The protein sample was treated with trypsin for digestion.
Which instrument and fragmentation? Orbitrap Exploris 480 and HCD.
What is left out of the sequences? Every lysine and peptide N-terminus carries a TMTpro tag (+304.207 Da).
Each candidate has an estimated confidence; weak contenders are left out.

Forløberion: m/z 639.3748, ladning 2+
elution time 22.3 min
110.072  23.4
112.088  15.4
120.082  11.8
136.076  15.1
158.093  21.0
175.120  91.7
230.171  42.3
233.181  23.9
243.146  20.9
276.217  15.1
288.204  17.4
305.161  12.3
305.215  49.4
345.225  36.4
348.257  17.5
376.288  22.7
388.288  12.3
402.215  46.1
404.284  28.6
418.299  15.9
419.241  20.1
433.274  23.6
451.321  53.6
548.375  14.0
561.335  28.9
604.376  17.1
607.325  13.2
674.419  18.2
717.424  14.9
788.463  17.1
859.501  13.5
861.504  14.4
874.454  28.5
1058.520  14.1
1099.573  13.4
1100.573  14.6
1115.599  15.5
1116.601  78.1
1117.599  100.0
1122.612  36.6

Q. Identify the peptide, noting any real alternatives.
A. VGAGAGAAPFR (prob. 0.90)

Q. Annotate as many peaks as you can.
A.
* 112.088 = Imm-R-NH3
* 120.082 = Imm-F
* 158.093 = y1-NH3
* 175.120 = y1
* 305.161 = y2-NH3
* 305.215 = whole tag
* 376.288 = a1
* 402.215 = y3-NH3
* 404.284 = b1
* 419.241 = y3
* 717.424 = b6
* 788.463 = b7
* 859.501 = b8
* 874.454 = y10

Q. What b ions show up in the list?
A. b1, b6, b7 and b8.